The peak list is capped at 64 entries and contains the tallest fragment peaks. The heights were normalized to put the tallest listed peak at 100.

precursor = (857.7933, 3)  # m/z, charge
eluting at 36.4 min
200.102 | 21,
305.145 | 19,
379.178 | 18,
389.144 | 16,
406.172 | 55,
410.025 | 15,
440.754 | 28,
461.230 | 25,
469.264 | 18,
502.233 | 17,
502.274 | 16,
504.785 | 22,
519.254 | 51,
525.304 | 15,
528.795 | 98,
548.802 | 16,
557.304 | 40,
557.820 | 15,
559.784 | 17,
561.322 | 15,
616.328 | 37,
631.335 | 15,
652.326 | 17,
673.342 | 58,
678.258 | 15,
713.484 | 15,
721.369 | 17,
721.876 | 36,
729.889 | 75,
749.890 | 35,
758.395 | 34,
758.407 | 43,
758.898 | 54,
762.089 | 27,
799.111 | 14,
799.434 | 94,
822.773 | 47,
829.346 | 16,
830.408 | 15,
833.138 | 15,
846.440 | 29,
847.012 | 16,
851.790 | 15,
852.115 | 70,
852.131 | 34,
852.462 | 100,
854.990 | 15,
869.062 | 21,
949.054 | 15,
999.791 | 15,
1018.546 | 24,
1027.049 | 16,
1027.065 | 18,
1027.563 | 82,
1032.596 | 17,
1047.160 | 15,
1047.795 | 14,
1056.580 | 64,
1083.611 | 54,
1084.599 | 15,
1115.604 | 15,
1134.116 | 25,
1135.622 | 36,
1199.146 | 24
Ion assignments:
* 852.46 = prec-H2O^3 13C2
* 528.80 = y10^2
* 729.89 = b13^2
* 852.12 = prec-NH3^3
* 1056.58 = y10
* 673.34 = b12^2
* 406.17 = b4
* 1083.61 = y20^2
* 758.90 = b14^2 13C
* 519.25 = b5
* 557.30 = y11^2
* 616.33 = b11^2
* 749.89 = b14-NH3^2
* 758.40 = b14^2
* 852.13 = prec-H2O^3 13C
* 846.44 = y8
* 1134.12 = b21^2
* 461.23 = y5
* 1018.55 = y19-NH3^2
* 200.10 = QA internal
* 305.15 = y3
* 1027.07 = y19^2
* 721.37 = b13-NH3^2
* 559.78 = b10^2
* 502.23 = b5-NH3
* 389.14 = b4-NH3
* 851.79 = prec-H2O^3
* 854.99 = y16^2
* 1084.60 = b20^2
Likeliest peptide: SGNFIDQTRVLNLGPITRQGVQAS (99%)
Molecular formula: C110H183N35O36 | Monoisotopic mass: 2570.3565 Da | Share of listed intensity explained: 58% | Cleavages seen: 12 of 23 | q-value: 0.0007 | Source protein: Uromodulin (Umod, Q91X17) | Position in protein: 590-613 | Protein's organism: Mus musculus | Observed mass: 2570.358 Da | Residues the ladder does not order: S1-F4, D6-T8, R9-V10, P15-I16, T17-Q19, Q22-S24

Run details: The sample derives from Mus musculus. Sample conditions: material: plasma; extract: endogenous peptide extract. The samples were not digested with a protease. Note that the instrument was timsTOF HT.